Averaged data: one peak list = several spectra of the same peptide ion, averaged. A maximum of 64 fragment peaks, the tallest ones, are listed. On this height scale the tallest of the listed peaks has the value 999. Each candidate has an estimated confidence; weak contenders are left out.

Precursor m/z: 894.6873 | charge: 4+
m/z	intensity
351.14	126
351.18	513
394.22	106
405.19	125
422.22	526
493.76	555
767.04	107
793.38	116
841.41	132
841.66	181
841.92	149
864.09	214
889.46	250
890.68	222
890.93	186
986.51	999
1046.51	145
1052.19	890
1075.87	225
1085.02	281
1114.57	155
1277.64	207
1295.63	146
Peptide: VNHAPANAQEHEVARPSPQHQYQPPYASAQPR
Certainty: 0.60
Other candidates: none in contention
Peak labels:
351.14	126	none
351.18	513	b(3)
394.22	106	a(4)
405.19	125	b(4)-NH3
422.22	526	b(4)
493.76	555	y(9)++
767.04	107	b(21)+++
793.38	116	none
841.41	132	y(30)++++
841.66	181	y(30)++++ isotope
841.92	149	y(30)++++ 2nd isotope
864.09	214	b(23)+++
889.46	250	y(8)
890.68	222	none
890.93	186	none
986.51	999	y(9)
1046.51	145	none
1052.19	890	y(28)+++
1075.87	225	y(29)+++
1085.02	281	none
1114.57	155	y(10)
1277.64	207	y(11)
1295.63	146	b(23)++

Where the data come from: The sample material stems from Escherichia coli. The peptide ions were fragmented by HCD.